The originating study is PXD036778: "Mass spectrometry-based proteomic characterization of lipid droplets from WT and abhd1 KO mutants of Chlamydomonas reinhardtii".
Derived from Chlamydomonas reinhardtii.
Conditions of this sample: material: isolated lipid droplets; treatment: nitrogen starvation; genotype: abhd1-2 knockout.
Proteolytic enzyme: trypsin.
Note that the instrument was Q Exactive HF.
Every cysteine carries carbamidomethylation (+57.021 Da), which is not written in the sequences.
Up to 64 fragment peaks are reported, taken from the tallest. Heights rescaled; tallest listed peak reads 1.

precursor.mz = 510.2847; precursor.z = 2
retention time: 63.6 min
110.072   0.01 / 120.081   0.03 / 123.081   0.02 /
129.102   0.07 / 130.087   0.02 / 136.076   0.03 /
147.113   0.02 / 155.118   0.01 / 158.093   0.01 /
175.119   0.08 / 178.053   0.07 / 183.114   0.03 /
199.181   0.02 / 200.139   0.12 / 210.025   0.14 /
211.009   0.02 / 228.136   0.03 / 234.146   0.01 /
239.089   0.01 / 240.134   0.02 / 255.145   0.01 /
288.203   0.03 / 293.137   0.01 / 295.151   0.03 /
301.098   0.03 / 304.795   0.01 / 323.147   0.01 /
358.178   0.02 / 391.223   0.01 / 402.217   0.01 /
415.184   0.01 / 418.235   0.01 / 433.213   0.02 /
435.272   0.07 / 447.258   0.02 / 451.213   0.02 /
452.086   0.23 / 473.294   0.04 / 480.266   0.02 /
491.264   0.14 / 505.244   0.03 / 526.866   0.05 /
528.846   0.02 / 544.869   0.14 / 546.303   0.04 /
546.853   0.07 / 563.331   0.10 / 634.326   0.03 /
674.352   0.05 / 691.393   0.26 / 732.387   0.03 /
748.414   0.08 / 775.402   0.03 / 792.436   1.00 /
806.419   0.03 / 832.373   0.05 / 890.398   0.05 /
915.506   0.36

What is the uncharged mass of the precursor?
1018.555 Da, the result of (m/z minus 1.00728) times 2.

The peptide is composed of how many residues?
It contains 8 residues.

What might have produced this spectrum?
NLTQQFIR
Confidence in the match: almost certain
Not ruled out: none

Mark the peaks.
175.119 is y1 +R | 288.203 is y2 +I | 435.272 is y3 +F | 563.331 is y4 +Q | 691.393 is y5 +Q | 792.436 is y6 +T | 228.136 is b2 +NL | 158.093 is y1-17 | 546.303 is y4-17 | 775.402 is y6-17 | 200.139 is a2 | 505.244 is internal TQQF | 120.081 is imm F